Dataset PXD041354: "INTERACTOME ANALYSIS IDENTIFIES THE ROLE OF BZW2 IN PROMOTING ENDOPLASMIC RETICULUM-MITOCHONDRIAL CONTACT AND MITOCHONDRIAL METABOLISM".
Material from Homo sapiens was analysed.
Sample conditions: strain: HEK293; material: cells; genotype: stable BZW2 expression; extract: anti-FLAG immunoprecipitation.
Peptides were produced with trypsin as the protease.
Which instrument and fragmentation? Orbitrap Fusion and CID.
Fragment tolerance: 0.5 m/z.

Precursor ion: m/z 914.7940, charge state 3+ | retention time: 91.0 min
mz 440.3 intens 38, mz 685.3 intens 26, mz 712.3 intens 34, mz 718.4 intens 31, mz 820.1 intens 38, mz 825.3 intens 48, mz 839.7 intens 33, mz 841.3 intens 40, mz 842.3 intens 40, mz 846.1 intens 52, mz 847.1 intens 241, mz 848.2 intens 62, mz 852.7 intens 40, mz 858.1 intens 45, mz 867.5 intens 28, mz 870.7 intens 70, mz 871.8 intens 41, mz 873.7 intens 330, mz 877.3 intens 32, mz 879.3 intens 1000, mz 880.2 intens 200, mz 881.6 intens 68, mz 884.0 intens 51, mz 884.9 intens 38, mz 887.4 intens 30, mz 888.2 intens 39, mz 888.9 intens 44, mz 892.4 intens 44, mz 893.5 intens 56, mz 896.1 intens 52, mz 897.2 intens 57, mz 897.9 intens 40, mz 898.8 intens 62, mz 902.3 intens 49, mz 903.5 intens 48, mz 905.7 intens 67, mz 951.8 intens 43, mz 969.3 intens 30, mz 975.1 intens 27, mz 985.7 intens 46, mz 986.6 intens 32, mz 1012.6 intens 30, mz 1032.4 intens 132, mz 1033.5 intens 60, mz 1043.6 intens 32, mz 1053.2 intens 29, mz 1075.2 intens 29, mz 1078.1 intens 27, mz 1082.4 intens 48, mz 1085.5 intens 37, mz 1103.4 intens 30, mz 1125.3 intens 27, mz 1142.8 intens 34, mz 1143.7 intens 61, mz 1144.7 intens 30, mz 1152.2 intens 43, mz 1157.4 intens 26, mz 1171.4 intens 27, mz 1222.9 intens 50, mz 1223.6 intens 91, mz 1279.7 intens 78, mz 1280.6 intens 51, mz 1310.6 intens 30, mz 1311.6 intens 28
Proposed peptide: VVLDGEEVQIDILDTAGQEDYAAIR(+10.01)
Probability: 90%
Other candidates: none in contention
Calculated monoisotopic mass: 2741.3635 Da; Matched intensity: 16%; Precursor neutral mass: 2741.360 Da
Matched peaks: 718.4 -> y6; 1032.4 -> y9; 1103.4 -> y10; 887.4 -> y16++; 841.3 -> b8; 969.3 -> b9; 1082.4 -> b10; 1310.6 -> b12; 847.1 -> y7 or b16-H2O++; 1033.5 -> y9 iso1; 1311.6 -> b12 iso1